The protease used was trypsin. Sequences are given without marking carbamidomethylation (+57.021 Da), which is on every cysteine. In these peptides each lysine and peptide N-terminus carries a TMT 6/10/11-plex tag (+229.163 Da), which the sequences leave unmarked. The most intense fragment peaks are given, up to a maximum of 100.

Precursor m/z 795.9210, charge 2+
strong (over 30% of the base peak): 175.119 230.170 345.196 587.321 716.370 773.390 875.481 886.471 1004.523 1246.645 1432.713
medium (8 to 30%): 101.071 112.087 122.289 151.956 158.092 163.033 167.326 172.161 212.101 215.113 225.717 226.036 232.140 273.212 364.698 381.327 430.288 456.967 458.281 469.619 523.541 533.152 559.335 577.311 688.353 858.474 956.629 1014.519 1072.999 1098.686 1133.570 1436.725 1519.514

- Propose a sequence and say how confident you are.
  DLEEGIQTLMGR (0.99)

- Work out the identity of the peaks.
  - imm(Q), 101.071
- imm(R-NH3), 112.087
- y1-NH3, 158.092
- y1, 175.119
- y2-NH3, 215.113
- tag ion, 230.170
- y2, 232.140
- b1, 345.196
- a2, 430.288
- b2, 458.281
- a3, 559.335
- y5, 577.311
- b3, 587.321
- y6-NH3, 688.353
- b4, 716.370
- b5, 773.390
- a6, 858.474
- y8, 875.481
- b6, 886.471
- y9, 1004.523
- b7, 1014.519
- y10, 1133.570
- y11, 1246.645

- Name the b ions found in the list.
  b1, b2, b3, b4, b5, b6 and b7.

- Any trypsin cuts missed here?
  No missed cleavages.

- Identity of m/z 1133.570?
  m/z 1133.570 is labelled y10, which refers to the last 10 residues (EEGIQTLMGR), charge 1+.

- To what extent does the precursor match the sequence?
  The m/z calculates to 795.9216, so the error is -0.7 ppm.